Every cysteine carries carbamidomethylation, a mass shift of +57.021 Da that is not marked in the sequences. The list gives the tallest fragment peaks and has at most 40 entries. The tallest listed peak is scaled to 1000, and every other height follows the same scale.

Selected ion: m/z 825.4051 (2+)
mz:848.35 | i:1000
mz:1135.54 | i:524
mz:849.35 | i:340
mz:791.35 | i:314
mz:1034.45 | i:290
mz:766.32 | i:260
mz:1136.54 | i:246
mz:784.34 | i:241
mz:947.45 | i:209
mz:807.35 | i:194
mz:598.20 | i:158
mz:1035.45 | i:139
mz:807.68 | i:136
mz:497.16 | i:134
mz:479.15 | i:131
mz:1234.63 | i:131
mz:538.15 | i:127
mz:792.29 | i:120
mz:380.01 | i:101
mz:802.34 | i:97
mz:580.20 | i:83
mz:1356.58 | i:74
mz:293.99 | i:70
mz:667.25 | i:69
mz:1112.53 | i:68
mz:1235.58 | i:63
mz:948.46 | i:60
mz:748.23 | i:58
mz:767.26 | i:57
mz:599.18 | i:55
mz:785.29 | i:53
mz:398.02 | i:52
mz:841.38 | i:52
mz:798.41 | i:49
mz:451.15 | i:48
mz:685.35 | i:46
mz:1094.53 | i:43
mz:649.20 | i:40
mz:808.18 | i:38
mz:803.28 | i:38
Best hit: EGAGTVTSVGPGVEDFK [0.99]
Formula: C71H112N18O27
Calculated mass: 1648.7944 Da
Precursor mass error: +0.7 ppm
Bond coverage: 8 of 16
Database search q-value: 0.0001
Measured neutral mass: 1648.796 Da
Order not shown by the fragments: E1-T5, P11-V13, E14-D15, F16-K17
Fragment matches: y2+ +FK (293.99); y4+ +ED (538.15); y7+ +PGV (791.35); y8+ +G (848.35); y9+ +V (947.45); y10+ +S (1034.45); y11+ +T (1135.54); y12+ +V (1234.63); b9+ (802.34); b13+ (1112.53); b15+ +ED (1356.58); b5-H2O+ (398.02); b6-H2O+ (497.16); b7-H2O+ (598.20); b8-H2O+ (685.35); b9-H2O+ (784.34); b10-H2O+ (841.38); b13-H2O+ (1094.53); b9-H2O+ iso1 (785.29); y7+ iso1 (792.29); b9+ iso1 (803.28); y8+ iso1 (849.35); y9+ iso1 (948.46); y10+ iso1 (1035.45); y11+ iso1 (1136.54); y12+ iso1 (1235.58)

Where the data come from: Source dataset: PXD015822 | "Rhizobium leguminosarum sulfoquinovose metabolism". Species of origin: Rhizobium cf. leguminosarum. Conditions of this sample: material: whole cell lysate; treatment: sulfoquinovose. Proteins were cut into peptides with trypsin. Mass spectrometer: LTQ Orbitrap Elite. Fragmentation method: CID. Low-resolution MS/MS; allow 0.5 m/z on fragment masses.